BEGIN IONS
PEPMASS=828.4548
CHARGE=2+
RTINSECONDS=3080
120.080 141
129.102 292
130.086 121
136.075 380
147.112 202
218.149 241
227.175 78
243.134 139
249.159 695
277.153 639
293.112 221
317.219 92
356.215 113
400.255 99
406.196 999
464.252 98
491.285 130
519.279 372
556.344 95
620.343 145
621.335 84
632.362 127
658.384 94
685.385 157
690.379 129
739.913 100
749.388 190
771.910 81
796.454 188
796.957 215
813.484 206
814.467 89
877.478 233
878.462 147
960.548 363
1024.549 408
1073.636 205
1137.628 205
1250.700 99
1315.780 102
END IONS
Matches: {"IYELLFKEGVM(+15.99)VAK": "99%"}
Modifications: oxidation on M11
Molecular formula: C78H126N16O21S
Precursor mass error: -3.2 ppm
Backbone bonds with an ion: 12 of 13
Taxon: Homo sapiens
Observed mass: 1654.895 Da
Termini: one end was not made by the enzyme
Labelled peaks: 406.20: b3, 249.16: a2, 277.15: b2, 1024.55: y9, 136.08: Imm-Y, 519.28: b4, 960.55: y9-CH4SO, 129.10: y1-H2O, 218.15: y2, 877.48: y8, 293.11: int YE, 796.96: precursor-CH4SO++ 13C, 813.48: y8-CH4SO, 1073.64: y10-CH4SO, 1137.63: y10, 147.11: y1, 749.39: y7, 796.45: precursor-CH4SO++, 685.39: y7-CH4SO, 620.34: y6, 120.08: Imm-F, 243.13: int EL, 491.29: a4, 690.38: y12++, 632.36: b5, 130.09: y1-NH3, 356.22: int ELL, 739.91: y13-CH4SO++, 400.26: y4-CH4SO, 1250.70: y11, 464.25: y4, 556.34: y6-CH4SO, 658.38: y12-CH4SO++, 317.22: y3, 771.91: y13++, 227.18: int LL

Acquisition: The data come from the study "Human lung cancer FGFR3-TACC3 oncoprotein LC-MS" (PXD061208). Source species: Homo sapiens. Conditions of this sample: strain: A549; material: cell lysate immunoprecipitate; genotype: FGFR3 overexpression; extract: anti-FLAG immunoprecipitation. Cleaved with trypsin. MS/MS on Orbitrap Exploris 480, fragmentation by HCD.